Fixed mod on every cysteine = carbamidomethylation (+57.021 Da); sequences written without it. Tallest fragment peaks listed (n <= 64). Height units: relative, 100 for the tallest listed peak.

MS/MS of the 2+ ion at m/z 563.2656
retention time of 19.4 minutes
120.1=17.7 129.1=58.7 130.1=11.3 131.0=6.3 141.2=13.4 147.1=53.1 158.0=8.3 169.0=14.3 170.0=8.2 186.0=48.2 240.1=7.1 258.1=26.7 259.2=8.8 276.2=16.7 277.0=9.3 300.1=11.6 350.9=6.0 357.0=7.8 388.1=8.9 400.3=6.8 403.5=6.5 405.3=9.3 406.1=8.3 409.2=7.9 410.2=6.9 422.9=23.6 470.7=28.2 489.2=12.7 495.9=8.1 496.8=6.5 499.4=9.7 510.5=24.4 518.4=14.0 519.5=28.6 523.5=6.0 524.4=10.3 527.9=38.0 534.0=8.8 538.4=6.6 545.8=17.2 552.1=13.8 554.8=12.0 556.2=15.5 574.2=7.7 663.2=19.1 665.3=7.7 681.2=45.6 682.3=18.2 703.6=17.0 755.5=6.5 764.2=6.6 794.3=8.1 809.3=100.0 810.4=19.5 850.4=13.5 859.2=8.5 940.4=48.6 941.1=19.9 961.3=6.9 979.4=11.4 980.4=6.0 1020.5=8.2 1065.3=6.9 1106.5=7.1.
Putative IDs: {"ANMKEEFEK": "near certain"}
Mods: none
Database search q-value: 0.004
Measured neutral mass: 1124.517 Da
Cleavage: one end was not made by the enzyme
Residues whose order the peaks leave open: E6-F7
Peak identities: y6 809.3, y1-H2O 129.1, y1 147.1, y7 940.4, b2 186.0, y5 681.2, y8^2 527.9, y7^2 470.7, y2-H2O 258.1, y6+i 810.4, y5-H2O 663.2, y5+i 682.3, imm(F) 120.1, y2 276.2, b5-H2O 556.2, b2-NH3 169.0, y4 552.1, b7 850.4, b3-NH3 300.1, b8 979.4, y6^2 or y3-H2O 405.3, a2 158.0, b5 574.2, b8-H2O 961.3, b8+i 980.4

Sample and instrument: The sample analysed here came from Homo sapiens. Conditions of this sample: material: skeletal muscle biopsy; clinical group: healthy (no neuromuscular disorder); extract: whole tissue protein lysate, tryptic digest. Enzyme used for proteolysis: trypsin. MS instrument: Orbitrap Fusion Lumos | fragmentation: HCD. Low-resolution MS/MS; allow 0.5 m/z on fragment masses.